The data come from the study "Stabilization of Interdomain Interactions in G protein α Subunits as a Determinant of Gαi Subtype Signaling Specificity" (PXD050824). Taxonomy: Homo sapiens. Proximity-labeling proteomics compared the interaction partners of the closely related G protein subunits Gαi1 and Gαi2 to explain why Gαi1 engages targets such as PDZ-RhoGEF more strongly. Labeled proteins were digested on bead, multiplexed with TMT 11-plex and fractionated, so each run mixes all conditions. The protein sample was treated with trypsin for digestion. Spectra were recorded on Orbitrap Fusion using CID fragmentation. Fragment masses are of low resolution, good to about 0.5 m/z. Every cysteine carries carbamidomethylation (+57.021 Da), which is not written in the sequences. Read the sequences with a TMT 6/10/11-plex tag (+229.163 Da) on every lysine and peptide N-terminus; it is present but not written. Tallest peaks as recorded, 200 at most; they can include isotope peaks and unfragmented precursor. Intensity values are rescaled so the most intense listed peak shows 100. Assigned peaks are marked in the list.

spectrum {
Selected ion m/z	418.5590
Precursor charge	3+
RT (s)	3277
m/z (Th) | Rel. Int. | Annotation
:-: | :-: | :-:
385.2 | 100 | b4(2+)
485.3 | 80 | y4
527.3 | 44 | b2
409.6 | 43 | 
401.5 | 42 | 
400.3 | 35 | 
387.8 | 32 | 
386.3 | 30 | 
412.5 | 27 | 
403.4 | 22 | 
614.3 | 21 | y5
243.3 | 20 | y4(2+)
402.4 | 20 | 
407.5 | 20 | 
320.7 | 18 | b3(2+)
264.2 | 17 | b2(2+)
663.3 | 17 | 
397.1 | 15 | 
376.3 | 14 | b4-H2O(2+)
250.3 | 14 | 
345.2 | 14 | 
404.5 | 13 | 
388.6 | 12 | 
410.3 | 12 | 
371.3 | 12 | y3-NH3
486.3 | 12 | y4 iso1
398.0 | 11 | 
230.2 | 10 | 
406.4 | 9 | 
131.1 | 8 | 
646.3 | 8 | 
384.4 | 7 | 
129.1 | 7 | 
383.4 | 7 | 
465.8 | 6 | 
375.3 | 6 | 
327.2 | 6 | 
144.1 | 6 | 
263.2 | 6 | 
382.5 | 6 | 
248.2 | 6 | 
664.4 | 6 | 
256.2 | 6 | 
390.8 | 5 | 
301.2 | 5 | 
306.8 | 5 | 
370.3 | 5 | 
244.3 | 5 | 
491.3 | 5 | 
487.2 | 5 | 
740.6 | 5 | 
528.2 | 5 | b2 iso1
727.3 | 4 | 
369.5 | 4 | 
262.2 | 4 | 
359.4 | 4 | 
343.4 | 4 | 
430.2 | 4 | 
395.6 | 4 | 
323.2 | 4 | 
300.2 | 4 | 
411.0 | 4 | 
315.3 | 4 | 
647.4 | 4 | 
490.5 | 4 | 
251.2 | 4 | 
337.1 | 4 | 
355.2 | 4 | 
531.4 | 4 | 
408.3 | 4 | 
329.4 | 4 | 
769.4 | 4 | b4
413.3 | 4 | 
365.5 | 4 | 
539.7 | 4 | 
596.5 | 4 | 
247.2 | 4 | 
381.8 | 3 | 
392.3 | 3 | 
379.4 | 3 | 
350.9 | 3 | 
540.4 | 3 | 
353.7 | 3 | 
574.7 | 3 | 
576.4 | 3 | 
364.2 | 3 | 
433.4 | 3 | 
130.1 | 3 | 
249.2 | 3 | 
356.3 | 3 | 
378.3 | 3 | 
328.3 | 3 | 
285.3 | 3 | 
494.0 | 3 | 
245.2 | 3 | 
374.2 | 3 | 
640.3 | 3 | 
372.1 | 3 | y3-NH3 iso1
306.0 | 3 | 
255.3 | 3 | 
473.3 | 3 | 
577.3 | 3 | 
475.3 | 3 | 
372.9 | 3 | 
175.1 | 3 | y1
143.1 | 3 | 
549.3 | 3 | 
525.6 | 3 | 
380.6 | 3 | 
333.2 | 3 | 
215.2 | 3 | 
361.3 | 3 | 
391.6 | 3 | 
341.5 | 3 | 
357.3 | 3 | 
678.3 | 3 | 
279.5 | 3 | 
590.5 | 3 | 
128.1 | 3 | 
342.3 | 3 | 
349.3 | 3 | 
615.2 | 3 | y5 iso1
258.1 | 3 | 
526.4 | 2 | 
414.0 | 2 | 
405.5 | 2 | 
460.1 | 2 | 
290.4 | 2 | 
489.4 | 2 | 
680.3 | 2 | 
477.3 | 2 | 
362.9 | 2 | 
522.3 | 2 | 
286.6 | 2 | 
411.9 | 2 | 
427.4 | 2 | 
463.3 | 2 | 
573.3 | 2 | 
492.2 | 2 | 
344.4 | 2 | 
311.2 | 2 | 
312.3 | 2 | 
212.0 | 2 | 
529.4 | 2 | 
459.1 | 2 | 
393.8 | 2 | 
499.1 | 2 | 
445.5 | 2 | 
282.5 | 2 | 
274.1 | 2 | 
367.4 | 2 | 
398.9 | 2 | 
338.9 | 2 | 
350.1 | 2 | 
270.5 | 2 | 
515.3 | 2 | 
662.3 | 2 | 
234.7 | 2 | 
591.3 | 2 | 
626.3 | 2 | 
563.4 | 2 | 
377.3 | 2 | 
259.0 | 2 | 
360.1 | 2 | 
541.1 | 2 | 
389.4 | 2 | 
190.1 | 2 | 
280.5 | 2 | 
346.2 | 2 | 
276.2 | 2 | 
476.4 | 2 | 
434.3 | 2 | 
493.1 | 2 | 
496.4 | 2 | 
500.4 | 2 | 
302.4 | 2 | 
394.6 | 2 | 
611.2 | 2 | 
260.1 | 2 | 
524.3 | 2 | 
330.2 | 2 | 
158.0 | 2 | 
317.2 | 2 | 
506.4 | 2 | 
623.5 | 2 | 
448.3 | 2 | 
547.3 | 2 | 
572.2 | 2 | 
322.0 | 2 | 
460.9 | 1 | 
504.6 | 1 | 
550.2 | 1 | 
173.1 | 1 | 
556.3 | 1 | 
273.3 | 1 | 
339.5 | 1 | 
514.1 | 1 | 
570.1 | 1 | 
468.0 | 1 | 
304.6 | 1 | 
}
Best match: CHLEPNVR (very likely, 95%)
PTMs: only the fixed ones
Elemental formula: C50[13C]4H89N16[15N]O15S
Calculated mass: 1252.6549 Da
Precursor error: +0.2 ppm
Matched intensity: 29%
Protein's organism: Homo sapiens
Residues the ladder does not order: C1-H2, P5-V7